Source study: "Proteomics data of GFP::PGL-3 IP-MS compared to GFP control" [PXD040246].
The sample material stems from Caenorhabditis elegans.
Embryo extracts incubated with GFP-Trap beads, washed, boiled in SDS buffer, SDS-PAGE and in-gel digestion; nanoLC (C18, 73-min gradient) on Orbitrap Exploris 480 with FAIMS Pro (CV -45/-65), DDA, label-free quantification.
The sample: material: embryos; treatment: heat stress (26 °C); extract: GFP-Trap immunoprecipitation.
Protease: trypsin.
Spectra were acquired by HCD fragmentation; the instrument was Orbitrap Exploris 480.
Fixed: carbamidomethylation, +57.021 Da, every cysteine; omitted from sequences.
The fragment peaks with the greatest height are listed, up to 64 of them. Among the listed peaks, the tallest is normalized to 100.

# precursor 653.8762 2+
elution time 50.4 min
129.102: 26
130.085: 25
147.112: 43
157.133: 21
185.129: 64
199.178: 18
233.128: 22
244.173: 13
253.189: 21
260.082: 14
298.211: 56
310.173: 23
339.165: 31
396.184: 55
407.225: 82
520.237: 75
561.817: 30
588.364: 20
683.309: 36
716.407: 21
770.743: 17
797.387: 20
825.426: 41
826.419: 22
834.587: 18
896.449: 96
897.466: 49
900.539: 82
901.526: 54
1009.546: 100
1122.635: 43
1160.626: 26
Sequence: LAIIAFRDPYK (firm)
PTMs: none | Monoisotopic mass: 1305.7445 Da | Matched intensity: 60% | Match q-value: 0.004 | Precursor neutral mass: 1305.738 Da | Peptide ends: one end was not made by the enzyme | Order taken from the database: L1-A2, F6-D8
Peak labels: 129.102 y1-H2O+; 130.085 y1-NH3+; 147.112 y1+; 157.133 a2+; 185.129 b2+; 298.211 b3+; 310.173 y2+; 407.225 y3+; 561.817 y9++; 825.426 y6+; 896.449 y7+; 900.539 b8+; 1009.546 y8+; 1122.635 y9+; 1160.626 b10+